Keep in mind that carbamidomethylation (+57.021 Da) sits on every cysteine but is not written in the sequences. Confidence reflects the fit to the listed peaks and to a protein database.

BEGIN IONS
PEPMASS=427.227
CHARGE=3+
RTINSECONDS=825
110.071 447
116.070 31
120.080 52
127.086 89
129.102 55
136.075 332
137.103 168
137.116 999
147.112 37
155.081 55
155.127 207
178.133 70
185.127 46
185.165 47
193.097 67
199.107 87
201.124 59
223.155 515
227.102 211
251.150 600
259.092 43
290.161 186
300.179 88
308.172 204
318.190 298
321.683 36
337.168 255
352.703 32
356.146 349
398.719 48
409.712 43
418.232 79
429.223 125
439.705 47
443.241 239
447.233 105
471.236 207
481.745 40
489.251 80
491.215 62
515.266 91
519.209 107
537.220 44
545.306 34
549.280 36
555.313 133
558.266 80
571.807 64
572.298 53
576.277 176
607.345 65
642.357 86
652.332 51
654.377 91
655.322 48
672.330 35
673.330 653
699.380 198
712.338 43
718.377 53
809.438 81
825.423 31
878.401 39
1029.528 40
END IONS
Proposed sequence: HLGYK(+8.01)PEEYK(+8.01) (confidence 0.99)
Calculated monoisotopic mass: 1278.6579 Da
Matched intensity: 77%
From protein: Unconventional myosin-Ic (MYO1C, O00159)
Protein's organism: Homo sapiens
Residues the ladder does not order: none
Peak assignments:
110.071,Imm-H
136.075,Imm-Y
137.116,y1-H2O
155.127,y1
199.107,internal PE-CO
223.155,a2
227.102,internal PE
251.150,b2
259.092,internal EE
290.161,b3-H2O
300.179,y2-H2O
308.172,b3
318.190,y2
337.168,y5(2+)
352.703,b6(2+)
356.146,internal PEE
429.223,y3-H2O
443.241,a4
447.233,y3
471.236,b4
481.745,b8(2+)
515.266,y8(2+)
519.209,internal PEEY
558.266,y4-H2O
571.807,y9(2+)
576.277,y4
607.345,b5
655.322,y5-H2O
673.330,y5
809.438,y6
1029.528,y8

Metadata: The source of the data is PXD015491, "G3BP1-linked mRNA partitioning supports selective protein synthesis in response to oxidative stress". The material is from Homo sapiens. Experimental condition: strain: PC-3; material: cells; extract: streptavidin pull-down of APEX-biotinylated proteins; silac mix: light empty-vector APEX control and heavy APEX-G3BP1. enzyme=trypsin. The peptide ions were fragmented by HCD; the mass spectrometer was Orbitrap Fusion Lumos.